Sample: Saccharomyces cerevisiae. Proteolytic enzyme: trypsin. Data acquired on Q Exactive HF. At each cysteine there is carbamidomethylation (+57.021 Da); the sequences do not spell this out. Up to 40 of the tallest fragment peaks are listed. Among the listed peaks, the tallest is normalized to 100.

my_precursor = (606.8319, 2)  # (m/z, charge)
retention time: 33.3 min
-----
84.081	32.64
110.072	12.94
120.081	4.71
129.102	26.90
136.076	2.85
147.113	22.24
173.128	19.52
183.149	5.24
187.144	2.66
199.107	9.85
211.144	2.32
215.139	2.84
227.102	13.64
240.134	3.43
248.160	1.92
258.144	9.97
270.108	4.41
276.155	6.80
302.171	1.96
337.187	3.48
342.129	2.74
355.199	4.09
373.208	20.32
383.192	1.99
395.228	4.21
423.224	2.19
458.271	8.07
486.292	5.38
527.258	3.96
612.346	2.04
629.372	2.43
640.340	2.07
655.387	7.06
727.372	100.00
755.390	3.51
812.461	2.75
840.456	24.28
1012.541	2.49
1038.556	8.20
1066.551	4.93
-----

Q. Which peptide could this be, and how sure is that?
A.
1. SLTRPGDLPEK: high, 99%

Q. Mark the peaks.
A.
727.372 → b7
84.081 → imm K-NH3
129.102 → y1-H2O
840.456 → b8
147.113 → y1
373.208 → y3
173.128 → a2
227.102 → internal-PE
258.144 → y2-H2O
199.107 → internal-PE-CO
1038.556 → a10
458.271 → b4
276.155 → y2
486.292 → y4
183.149 → internal-LP-CO
1066.551 → b10
270.108 → internal-PGD
355.199 → y3-H2O
755.390 → y7
215.139 → internal-LT
812.461 → a8
187.144 → internal-LT-CO
1012.541 → y9
211.144 → internal-LP
612.346 → b6
383.192 → internal-PGDL
302.171 → b3